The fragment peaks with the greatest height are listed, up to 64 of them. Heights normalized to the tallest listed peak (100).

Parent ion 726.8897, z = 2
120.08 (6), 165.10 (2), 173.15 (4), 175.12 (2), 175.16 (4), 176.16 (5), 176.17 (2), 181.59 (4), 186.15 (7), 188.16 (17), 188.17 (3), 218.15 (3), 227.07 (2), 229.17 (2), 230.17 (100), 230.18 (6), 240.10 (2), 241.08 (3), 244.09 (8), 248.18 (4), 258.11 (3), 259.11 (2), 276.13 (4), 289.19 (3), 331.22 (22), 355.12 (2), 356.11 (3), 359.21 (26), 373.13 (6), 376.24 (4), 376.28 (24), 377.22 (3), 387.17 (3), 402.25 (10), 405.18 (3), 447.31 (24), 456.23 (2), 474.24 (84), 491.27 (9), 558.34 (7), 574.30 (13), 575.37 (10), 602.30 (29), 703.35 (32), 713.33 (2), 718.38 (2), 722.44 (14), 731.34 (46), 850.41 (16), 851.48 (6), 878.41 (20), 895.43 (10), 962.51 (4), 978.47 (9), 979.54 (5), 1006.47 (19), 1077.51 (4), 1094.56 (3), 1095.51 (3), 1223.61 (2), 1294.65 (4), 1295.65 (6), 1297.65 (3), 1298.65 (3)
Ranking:
1) [+229.1629]-EDQEFQAK[+229.1629]: 99%
Modifications: a TMT 6/10/11-plex tag on the N-terminus and a TMT 6/10/11-plex tag on K8; Monoisotopic mass: 1451.7662 Da; Precursor error: -0.9 ppm; Explained intensity: 81%; Measured neutral mass: 1451.765 Da
Ions assigned:
immonium F	120.08
cleaved tag	230.17
internal QE-H2O	240.10
internal DQ	244.09
internal QE	258.11
internal FQ	276.13
a_1	331.22
internal DQE-H2O	355.12
b_1	359.21
internal DQE	373.13
y_1	376.28
internal QEF-H2O	387.17
internal QEF	405.18
y_2	447.31
b_2-H2O	456.23
b_2	474.24
y_3-NH3	558.34
a_3	574.30
y_3	575.37
b_3	602.30
a_4	703.35
b_4-H2O	713.33
precursor-NH3²⁺	718.38
y_4	722.44
b_4	731.34
a_5	850.41
y_5	851.48
b_5	878.41
y_6-NH3	962.51
a_6	978.47
y_6	979.54
b_6	1006.47
b_7	1077.51
y_7	1094.56

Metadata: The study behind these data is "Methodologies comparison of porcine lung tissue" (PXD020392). Origin (species): Sus scrofa domesticus. Recorded for this sample: material: lung tissue; tmt mix: control and hydrogen sulfide inhalation lung samples; fraction: fraction 4. Digestion: trypsin. Acquisition: HCD on Orbitrap Fusion Lumos.